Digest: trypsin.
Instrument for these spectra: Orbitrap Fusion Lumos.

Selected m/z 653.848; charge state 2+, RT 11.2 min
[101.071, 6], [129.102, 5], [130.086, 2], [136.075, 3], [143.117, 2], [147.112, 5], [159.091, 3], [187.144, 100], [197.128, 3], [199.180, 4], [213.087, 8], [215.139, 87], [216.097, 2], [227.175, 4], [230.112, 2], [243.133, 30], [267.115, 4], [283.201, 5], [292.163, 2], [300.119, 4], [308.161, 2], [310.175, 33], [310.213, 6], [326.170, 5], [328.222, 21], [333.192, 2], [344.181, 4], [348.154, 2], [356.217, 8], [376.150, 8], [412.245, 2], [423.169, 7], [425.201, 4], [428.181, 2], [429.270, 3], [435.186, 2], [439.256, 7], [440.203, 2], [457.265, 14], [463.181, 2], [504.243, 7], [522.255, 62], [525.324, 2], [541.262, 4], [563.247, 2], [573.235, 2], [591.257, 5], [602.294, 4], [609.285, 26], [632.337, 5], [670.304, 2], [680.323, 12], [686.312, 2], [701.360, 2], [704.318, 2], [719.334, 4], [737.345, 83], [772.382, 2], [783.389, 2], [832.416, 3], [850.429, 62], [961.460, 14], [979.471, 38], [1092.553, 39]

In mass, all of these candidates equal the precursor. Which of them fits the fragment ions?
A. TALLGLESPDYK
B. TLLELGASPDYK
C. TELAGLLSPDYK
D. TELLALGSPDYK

(B)
b and y ion matches: 5 for A, 13 for B, 6 for C and 8 for D.

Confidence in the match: very strong
What each peak is: y1 +K 147.112, y2 +Y 310.175, y3 +D 425.201, y4 +P 522.255, y5 +S 609.285, y6 +A 680.323, y7 +G 737.345, y8 +L 850.429, y9 +E 979.471, y10 +L 1092.553, b2 +TL 215.139, b3 +L 328.222, b4 +E 457.265, y1-H2O 129.102, y1-NH3 130.086, y2-H2O 292.163, y4-H2O 504.243, y7-H2O 719.334, y8-H2O 832.416, y9-H2O 961.460, b2-H2O 197.128, b3-H2O 310.213, b4-H2O 439.256, a2 187.144, a4 429.270, internal LL-CO 199.180, internal PD 213.087, internal GAS 216.097, internal LL 227.175, internal LE 243.133, internal SPD 300.119, internal LLE 356.217, internal PDY 376.150, internal SPDY 463.181, immonium Y 136.075